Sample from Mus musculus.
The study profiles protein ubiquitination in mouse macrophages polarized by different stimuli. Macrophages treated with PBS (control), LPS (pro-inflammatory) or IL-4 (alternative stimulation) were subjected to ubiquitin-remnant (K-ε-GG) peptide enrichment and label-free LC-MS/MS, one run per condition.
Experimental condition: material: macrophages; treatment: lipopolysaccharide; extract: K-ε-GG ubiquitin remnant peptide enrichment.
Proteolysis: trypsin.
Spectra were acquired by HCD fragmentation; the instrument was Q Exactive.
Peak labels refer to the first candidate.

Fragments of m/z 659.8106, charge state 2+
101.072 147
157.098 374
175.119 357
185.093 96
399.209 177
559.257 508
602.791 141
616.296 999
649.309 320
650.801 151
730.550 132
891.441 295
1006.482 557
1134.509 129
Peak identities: y1 +R = 175.119; y3 +SH = 399.209; y5 +SY = 649.309; y6 +K[+114.0429] = 891.441; y7 +D = 1006.482; y8 +Q = 1134.509; y9 2+ +P = 616.296; b2 +SP = 185.093; y8-NH3 2+ = 559.257; a2 = 157.098; precursor-H2O 2+ = 650.801; imm Q = 101.072
Sequence: SPQDK[+114.0429]SYSHR
Posterior probability: 99%
Modifications: a diglycine remnant of ubiquitin on K5
Chemical formula: C54H83N19O20
Calculated mass: 1317.6062 Da
Intensity explained: 94%
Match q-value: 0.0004
From protein: Interferon-induced very large GTPase 1 (Gvin1, Q80SU7)
Residues: 1037-1046